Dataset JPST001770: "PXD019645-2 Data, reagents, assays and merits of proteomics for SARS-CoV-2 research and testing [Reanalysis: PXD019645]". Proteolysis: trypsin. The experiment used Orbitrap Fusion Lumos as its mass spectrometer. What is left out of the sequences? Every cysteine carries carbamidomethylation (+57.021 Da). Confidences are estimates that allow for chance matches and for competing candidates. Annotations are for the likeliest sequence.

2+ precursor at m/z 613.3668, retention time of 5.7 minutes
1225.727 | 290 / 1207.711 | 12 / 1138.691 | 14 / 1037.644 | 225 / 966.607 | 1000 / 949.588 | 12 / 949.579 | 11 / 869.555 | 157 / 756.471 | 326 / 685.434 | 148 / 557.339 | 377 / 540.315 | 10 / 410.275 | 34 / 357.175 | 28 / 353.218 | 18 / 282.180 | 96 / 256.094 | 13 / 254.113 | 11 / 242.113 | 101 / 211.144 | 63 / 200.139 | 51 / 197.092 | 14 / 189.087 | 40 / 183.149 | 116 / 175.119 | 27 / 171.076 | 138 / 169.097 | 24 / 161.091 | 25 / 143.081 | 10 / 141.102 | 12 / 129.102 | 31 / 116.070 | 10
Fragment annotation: 175.119 (y1); 557.339 (y5); 685.434 (y6); 756.471 (y7); 869.555 (y8); 966.607 (y9); 1037.644 (y10); 1138.691 (y11); 189.087 (b2); 357.175 (b4); 540.315 (y5-NH3); 949.579 (y9-NH3); 171.076 (b2-H2O); 242.113 (b3-H2O); 161.091 (a2); 1225.727 (p); 141.102 (int(AP-CO)); 169.097 (int(AP)); 183.149 (int(PI-CO)); 200.139 (int(AK)); 211.144 (int(PI)); 282.180 (int(API)); 353.218 (int(APIA)); 410.275 (int(PIAK))
Ranked matches:
- STAPIAKPLATR, probability 99%
Mods: none | Calculated mass: 1224.7190 Da | Share of listed intensity explained: 97%